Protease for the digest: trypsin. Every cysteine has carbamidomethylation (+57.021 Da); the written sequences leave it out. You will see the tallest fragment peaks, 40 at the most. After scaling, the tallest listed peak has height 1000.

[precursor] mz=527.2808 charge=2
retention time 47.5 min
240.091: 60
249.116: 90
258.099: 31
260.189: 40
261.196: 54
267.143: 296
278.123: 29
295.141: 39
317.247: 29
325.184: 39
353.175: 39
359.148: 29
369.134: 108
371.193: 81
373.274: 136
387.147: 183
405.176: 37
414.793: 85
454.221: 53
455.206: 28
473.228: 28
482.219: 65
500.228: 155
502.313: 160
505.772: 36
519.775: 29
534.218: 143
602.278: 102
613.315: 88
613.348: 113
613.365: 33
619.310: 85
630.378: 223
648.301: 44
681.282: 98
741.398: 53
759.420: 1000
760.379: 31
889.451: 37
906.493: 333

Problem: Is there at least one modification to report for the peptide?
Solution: The answer is no.

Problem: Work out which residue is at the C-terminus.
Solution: It is lysine (K).

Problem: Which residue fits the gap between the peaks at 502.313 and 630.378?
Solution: The residue mass of glutamine (Q) is 128.059, which matches the gap of 128.065.

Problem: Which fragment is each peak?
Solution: y3 = 373.274; y4 = 502.313; y5 = 630.378; y6 = 759.420; y7 = 906.493; b2 = 295.141; b5 = 681.282; y5-NH3 = 613.348; y6-H2O = 741.398; b7-H2O = 889.451; a2 = 267.143; EQE internal = 387.147; FEQ internal = 405.176; EQEL internal = 500.228; FEQE internal = 534.218

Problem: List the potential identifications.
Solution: FFEQELLK, confident

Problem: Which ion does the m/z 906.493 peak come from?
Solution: Ion: y7. m/z: 906.493. Corresponds to the last 7 residues (FEQELLK), charge 1+.

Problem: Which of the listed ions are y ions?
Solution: y3, y4, y5, y6 and y7.

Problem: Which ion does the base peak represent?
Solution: The m/z 759.420 peak is y6, meaning the last 6 residues (EQELLK), charge 1+.